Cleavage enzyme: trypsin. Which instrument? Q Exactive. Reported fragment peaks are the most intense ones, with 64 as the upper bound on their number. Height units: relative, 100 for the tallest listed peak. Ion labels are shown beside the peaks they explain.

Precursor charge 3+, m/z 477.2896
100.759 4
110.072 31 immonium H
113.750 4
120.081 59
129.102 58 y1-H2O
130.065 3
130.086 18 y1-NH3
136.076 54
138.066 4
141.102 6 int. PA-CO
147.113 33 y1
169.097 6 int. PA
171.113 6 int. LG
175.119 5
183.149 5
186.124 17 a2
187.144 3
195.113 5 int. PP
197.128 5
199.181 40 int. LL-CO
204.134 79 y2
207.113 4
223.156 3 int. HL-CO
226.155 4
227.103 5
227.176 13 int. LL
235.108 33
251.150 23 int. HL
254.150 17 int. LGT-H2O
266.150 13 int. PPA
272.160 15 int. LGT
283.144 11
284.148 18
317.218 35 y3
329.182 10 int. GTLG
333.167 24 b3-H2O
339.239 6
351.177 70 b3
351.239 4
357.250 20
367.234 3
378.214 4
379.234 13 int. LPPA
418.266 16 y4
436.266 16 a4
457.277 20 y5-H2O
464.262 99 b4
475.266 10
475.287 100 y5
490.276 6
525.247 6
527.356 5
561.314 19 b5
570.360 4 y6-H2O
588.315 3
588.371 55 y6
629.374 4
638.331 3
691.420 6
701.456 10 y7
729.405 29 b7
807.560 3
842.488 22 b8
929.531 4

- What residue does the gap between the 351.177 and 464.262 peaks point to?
  Between the peaks lies a gap of 113.085, matching leucine or isoleucine (L/I), for which the residue mass is 113.084.

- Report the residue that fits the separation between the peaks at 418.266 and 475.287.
  gap=57.021; residue=glycine (G); residue mass=57.021

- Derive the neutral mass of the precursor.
  1428.847 Da, from (m/z − 1.00728) × 3.

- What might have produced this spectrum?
  NVHLPPALLGTLGK
P(correct): 99%

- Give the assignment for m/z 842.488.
  m/z 842.488 = b8; the first 8 residues (NVHLPPAL), charge 1+.

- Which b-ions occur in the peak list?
  b3, b4, b5, b7 and b8.

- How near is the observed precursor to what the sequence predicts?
  Calculation gives m/z 477.2890, hence an error of +1.2 ppm.

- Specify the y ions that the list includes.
  y1, y2, y3, y4, y5, y6 and y7.